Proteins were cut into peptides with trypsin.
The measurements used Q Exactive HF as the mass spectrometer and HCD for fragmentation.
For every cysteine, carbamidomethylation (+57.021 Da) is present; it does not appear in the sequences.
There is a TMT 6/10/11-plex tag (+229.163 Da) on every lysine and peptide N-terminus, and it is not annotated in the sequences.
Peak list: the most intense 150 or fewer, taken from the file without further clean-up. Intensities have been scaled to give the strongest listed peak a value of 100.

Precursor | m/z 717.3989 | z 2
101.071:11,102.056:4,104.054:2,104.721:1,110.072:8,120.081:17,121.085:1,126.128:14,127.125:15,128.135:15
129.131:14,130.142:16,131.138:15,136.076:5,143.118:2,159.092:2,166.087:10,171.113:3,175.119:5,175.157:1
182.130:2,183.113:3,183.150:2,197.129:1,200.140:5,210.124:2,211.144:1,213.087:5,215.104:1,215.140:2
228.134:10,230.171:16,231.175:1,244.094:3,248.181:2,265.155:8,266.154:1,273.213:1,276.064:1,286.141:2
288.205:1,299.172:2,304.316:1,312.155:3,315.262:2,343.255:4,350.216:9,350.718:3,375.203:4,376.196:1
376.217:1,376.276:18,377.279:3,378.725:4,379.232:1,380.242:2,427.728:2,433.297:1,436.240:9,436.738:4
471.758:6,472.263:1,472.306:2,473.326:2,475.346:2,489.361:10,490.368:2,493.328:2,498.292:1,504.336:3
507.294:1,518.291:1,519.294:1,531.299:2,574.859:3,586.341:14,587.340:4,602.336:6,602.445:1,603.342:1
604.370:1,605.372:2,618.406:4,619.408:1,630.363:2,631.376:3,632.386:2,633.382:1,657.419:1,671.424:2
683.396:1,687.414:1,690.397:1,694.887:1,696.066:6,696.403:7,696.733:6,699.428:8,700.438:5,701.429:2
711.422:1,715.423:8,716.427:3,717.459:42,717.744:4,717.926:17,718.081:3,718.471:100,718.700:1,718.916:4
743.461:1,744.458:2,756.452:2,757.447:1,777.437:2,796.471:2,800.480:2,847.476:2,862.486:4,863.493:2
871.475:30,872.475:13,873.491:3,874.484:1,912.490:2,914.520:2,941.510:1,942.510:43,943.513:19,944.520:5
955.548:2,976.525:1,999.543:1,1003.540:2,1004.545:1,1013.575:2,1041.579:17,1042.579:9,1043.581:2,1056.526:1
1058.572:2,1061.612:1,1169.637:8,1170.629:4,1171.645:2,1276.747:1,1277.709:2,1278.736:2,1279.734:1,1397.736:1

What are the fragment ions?
166.087 is y1, 265.155 is y2, 343.255 is b1, 586.341 is b3, 699.428 is b4, 756.452 is b5, 871.475 is b6, 942.510 is b7, 1041.579 is b8, 1169.637 is b9, 375.203 is y3-H2O, 315.262 is a1, 914.520 is a7, 244.094 is GDA internal, 286.141 is LGD internal, 299.172 is AVQ internal, 101.071 is Q immonium, 102.056 is E immonium, 120.081 is F immonium, 230.171 is cleaved tag, 126.128 is reporter ion, 127.125 is reporter ion, 128.135 is reporter ion, 129.131 is reporter ion, 130.142 is reporter ion, 131.138 is reporter ion, 121.085 is F immonium 13C, 231.175 is cleaved tag 13C, 587.340 is b3 13C, 700.438 is b4 13C, 872.475 is b6 13C, 943.513 is b7 13C, 944.520 is b7 13C2, 1042.579 is b8 13C, 1043.581 is b8 13C2

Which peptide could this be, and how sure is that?
LENLGDAVQVF
Confidence in the match: 99%

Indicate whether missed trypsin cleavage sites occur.
Missed cleavages: none.

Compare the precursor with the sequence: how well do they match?
m/z calculated: 717.3955. Resulting error: +4.7 ppm.